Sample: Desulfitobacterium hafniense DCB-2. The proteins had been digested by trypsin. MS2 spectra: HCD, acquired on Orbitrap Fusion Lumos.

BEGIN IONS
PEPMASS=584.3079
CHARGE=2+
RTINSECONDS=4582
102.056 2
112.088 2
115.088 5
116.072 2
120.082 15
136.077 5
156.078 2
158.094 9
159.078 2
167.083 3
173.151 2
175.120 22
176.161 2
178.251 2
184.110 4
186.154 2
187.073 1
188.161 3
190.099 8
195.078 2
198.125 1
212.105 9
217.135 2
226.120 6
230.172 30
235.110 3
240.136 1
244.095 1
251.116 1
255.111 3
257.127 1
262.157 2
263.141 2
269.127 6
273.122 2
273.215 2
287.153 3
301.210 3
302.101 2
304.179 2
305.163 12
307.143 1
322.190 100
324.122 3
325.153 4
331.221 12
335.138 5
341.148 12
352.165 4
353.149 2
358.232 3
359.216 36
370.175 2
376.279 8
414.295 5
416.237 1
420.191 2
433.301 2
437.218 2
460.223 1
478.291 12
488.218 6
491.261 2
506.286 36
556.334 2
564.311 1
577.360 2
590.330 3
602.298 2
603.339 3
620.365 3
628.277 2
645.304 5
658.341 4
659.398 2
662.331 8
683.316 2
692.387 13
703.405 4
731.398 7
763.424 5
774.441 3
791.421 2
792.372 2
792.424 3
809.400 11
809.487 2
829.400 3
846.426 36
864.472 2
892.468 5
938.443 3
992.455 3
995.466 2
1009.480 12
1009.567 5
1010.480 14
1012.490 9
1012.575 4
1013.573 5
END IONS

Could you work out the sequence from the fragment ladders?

Given a precursor m/z of 584.3079 and a charge of 2+, the neutral mass equals 1166.601 Da.

Reading from the C-terminal end, the y series starts at water plus a proton (19.018):
y1 175.120: +156.102 = R
y2 322.190: +147.070 = F
y3 437.218: +115.028 = D
y5 662.331: +225.113 = a mass that would fit P + Q
y6 809.400: +147.069 = F
Last y ion to MH+: 358.21 = E with the terminal +229.16

b series read N-terminus first; origin at a proton (1.007):
b1 359.216: +358.209 = E with the terminal +229.16
b2 506.286: +147.070 = F
b3 603.339: +97.053 = P
b4 731.398: +128.059 = Q
b5 846.426: +115.028 = D
Delta (MH+ - H2O - last b): 303.17 = a mass that would fit F + R

(tmt)-EFPQDFR matches; calculated mass 1166.592 Da.

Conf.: near certain, 99%
Ion assignments: 322.190 = y2, 506.286 = b2, 359.216 = b1, 846.426 = b5, 230.172 = cleaved tag, 175.120 = y1, 120.082 = immonium F, 331.221 = a1, 478.291 = a2, 305.163 = y2-17, 341.148 = PQD internal, 809.400 = y6, 158.094 = y1-17, 662.331 = y5, 731.398 = b4, 226.120 = PQ internal, 488.218 = FPQD internal, 645.304 = y5-17, 703.405 = a4, 603.339 = b3, 829.400 = b5-17, 112.088 = immonium R-17, 102.056 = immonium E, 420.191 = y3-17, 304.179 = y2-18, 792.372 = y6-17, 437.218 = y3, 198.125 = PQ-28 internal, 244.095 = QD internal